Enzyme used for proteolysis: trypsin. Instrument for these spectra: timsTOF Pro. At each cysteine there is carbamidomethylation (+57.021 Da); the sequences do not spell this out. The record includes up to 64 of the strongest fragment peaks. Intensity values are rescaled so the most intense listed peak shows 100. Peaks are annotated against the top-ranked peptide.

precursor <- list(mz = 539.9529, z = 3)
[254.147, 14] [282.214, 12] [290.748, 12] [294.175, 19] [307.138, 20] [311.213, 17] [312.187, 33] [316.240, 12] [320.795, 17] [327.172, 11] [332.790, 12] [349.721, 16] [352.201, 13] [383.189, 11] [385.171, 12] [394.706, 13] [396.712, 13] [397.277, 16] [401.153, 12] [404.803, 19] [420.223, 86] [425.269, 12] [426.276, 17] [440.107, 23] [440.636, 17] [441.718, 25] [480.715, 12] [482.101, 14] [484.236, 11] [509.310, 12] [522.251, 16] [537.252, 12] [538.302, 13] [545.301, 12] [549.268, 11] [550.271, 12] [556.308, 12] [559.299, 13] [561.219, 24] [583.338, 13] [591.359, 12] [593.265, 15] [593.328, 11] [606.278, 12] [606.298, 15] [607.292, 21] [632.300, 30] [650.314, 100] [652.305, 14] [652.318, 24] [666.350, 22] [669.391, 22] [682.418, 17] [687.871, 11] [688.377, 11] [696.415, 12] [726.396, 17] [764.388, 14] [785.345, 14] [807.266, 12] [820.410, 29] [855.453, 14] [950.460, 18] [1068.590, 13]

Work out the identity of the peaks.
y2 +CK: 307.138
y3 +L: 420.223
y4 +E: 549.268
y5 +T: 650.314
y7 +GL: 820.410
b5: 556.308
b6 +L: 669.391
b8 +EG: 855.453
y5-H2O: 632.300
b5-H2O: 538.302
PTL-H2O internal: 294.175
PTL internal: 312.187
PTLL internal: 425.269

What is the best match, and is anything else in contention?
IMPTLLEGLTELCK, 0.99

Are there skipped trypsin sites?
None present.